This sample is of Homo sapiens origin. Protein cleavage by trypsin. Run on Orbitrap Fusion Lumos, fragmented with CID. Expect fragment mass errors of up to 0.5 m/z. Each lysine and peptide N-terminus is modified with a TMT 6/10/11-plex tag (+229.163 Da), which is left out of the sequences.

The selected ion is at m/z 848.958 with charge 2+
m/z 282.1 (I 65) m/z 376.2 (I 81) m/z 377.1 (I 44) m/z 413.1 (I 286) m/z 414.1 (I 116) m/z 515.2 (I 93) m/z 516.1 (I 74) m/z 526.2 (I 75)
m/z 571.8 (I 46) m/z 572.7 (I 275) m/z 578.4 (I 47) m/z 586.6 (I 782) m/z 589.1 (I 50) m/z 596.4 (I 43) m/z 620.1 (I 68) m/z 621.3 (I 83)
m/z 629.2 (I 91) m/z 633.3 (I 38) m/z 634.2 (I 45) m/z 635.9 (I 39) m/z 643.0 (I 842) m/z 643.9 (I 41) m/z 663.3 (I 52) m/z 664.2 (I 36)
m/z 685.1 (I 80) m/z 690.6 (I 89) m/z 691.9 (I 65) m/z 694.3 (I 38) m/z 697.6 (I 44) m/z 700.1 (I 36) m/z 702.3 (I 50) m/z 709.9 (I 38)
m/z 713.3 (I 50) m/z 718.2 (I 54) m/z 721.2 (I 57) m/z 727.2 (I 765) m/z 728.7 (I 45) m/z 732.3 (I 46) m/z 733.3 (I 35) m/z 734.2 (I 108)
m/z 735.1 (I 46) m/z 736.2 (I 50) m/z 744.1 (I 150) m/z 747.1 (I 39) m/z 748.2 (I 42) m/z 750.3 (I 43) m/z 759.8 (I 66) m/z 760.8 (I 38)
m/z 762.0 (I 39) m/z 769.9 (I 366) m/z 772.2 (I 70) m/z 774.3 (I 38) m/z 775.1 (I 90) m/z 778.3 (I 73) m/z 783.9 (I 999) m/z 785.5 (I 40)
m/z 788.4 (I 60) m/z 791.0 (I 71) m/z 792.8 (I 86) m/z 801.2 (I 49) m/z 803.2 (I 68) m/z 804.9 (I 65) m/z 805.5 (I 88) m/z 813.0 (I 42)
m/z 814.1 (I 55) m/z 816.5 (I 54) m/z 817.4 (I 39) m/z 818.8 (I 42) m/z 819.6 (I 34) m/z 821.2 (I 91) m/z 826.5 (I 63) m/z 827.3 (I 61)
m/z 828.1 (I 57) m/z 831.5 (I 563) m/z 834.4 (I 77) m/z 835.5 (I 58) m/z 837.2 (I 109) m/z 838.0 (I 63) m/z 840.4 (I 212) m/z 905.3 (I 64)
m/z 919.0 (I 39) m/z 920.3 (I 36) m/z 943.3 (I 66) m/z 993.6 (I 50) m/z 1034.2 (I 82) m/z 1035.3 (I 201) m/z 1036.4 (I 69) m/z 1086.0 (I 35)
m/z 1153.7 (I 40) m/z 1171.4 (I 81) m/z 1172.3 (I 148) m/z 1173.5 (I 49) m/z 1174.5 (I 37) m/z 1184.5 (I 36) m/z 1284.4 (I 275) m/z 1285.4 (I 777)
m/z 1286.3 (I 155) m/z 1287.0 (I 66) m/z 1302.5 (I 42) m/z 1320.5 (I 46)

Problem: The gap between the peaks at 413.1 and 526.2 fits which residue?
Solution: The spacing comes out at 113.1. That corresponds to leucine or isoleucine (L/I), residue mass 113.1.

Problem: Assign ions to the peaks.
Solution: 413.1 [y_4]; 526.2 [y_5]; 663.3 [y_6]; 778.3 [y_7]; 515.2 [b_3]; 643.0 [b_4]; 772.2 [b_5]; 1034.2 [b_7]; 1171.4 [b_8]; 586.6 [b_8²⁺]; 1284.4 [b_9]; 727.2 [b_11²⁺]; 783.9 [b_12²⁺]; 744.1 [a_5]; 643.9 [b_4 iso1]

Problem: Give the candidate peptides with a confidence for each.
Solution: IGDQEFDHLPALL
Confidence: probable, 90%

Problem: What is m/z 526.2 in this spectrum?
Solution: At m/z 526.2 the ion is y_5, which denotes the last 5 residues (LPALL), charge 1+.